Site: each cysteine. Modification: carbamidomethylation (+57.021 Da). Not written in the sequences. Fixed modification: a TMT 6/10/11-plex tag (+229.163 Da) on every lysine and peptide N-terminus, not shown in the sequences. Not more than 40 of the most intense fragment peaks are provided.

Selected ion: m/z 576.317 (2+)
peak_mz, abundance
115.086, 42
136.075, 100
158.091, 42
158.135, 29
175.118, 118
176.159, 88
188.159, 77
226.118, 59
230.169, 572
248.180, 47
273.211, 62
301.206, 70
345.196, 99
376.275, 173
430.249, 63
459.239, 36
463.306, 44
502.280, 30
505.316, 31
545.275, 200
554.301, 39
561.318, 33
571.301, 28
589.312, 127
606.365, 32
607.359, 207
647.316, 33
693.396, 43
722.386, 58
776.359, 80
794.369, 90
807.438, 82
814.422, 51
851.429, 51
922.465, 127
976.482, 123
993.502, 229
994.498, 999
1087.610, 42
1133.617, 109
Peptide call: AEDGSSK
How sure: secure, 99%
PTMs: only the fixed ones; Molecular formula: C42[13C]8H84N10[15N]2O18; Monoisotopic mass: 1150.6236 Da; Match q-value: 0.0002; Neutral mass: 1150.619 Da
Annotated peaks:
230.169,tag ion
273.211,a1
301.206,b1
376.275,y1
430.249,b2
463.306,y2
545.275,b3
607.359,y4
722.386,y5
776.359,b6
851.429,y6

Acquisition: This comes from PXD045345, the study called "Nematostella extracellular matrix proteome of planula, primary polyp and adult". Sample organism: Nematostella vectensis. The study defines the extracellular matrix proteome (matrisome) of the sea anemone Nematostella vectensis and how it changes across life stages. Decellularized mesoglea from planula larvae (3 dpf), primary polyps (10 dpf) and adults was analysed in biological triplicates by TMT9plex quantitative proteomics with high pH fractionation. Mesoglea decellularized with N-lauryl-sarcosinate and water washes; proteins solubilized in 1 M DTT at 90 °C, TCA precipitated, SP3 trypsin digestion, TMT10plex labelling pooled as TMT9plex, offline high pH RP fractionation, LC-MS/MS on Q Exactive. Recorded for this sample: material: decellularized mesoglea (extracellular matrix). Proteins were cut into peptides with trypsin. Spectrometer: Q Exactive.